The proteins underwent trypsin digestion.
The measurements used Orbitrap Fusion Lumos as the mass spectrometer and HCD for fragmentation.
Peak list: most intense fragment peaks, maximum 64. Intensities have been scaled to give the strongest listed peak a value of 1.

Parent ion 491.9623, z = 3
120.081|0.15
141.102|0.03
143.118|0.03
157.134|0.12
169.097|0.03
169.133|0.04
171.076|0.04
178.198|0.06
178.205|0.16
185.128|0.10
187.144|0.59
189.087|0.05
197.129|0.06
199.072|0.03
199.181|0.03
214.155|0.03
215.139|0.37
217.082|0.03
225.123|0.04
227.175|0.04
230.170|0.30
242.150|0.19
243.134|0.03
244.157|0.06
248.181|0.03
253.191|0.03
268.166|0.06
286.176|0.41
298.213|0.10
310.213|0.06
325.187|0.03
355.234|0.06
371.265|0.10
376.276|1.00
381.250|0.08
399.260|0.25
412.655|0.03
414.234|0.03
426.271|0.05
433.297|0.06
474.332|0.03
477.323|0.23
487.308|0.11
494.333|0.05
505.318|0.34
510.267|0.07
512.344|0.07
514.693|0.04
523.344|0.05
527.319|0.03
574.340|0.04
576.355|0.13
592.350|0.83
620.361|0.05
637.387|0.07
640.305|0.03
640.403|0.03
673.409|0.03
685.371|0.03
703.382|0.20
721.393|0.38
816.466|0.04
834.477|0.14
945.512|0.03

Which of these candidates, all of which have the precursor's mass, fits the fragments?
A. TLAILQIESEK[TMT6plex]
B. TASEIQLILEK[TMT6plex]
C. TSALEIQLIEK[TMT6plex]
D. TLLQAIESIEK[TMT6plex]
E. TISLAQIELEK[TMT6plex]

Answer: A, TLAILQIESEK[TMT6plex]. Matching the b and y ions to the spectrum gives 10 for A, 2 for B, 3 for C, 6 for D and 3 for E.

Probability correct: 99%
Ion assignments: 157.134 LA-CO internal | 185.128 LA internal | 187.144 a2 | 189.087 ES-CO internal | 197.129 b2-H2O | 199.072 ES-H2O internal | 199.181 IL-CO internal | 214.155 LQ-CO internal | 215.139 b2 | 217.082 ES internal | 225.123 IE-H2O internal | 227.175 IL internal | 230.170 intact tag | 242.150 LQ internal | 243.134 IE internal | 244.157 y2-H2O++ | 268.166 b3-H2O | 286.176 b3 | 298.213 LAI internal | 355.234 ILQ internal | 371.265 a4 | 376.276 y1 | 381.250 b4-H2O | 399.260 b4 | 426.271 AILQ internal | 487.308 y2-H2O | 494.333 b5-H2O | 505.318 y2 | 512.344 b5 | 574.340 y3-H2O | 592.350 y3 | 640.403 b6 | 703.382 y4-H2O | 721.393 y4 | 816.466 y5-H2O | 834.477 y5 | 945.512 y6-NH3